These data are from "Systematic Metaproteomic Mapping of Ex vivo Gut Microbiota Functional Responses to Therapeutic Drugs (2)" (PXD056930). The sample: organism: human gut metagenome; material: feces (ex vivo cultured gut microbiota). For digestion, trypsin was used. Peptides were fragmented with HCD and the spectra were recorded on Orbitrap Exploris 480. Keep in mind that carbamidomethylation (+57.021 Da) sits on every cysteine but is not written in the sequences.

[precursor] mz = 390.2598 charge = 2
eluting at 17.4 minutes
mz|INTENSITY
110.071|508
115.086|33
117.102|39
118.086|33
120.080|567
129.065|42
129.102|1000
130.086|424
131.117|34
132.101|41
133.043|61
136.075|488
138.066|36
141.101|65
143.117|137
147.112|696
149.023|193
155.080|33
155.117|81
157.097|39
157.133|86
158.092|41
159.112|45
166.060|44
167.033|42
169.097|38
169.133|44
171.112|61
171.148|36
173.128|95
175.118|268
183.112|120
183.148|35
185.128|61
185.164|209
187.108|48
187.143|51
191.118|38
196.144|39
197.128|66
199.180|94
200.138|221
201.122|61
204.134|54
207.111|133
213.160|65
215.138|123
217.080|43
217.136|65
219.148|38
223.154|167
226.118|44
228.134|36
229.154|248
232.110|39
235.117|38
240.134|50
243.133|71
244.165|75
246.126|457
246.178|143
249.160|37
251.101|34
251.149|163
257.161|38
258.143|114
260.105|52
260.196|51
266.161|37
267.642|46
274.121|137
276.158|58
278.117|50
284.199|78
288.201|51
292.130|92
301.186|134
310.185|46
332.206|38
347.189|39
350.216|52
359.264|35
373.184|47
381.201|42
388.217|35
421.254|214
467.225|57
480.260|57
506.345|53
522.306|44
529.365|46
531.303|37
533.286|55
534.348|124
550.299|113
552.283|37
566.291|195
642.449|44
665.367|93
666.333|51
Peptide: HLVAIVK
Estimated confidence: 0.98
Mods: none; Chemical formula: C37H66N10O8; Monoisotopic mass: 778.5065 Da; Mass error: -1.9 ppm; Share of listed intensity explained: 36%; Order not shown by the fragments: none
Peaks accounted for: y1 147.112 | y2 246.178 | y3 359.264 | y5 529.365 | y6 642.449 | b2 251.149 | b3 350.216 | b4 421.254 | b5 534.348 | y1-H2O 129.102 | y1-NH3 130.086 | y2-NH3 229.154 | b3-H2O 332.206 | a2 223.154 | a5 506.345 | immonium H 110.071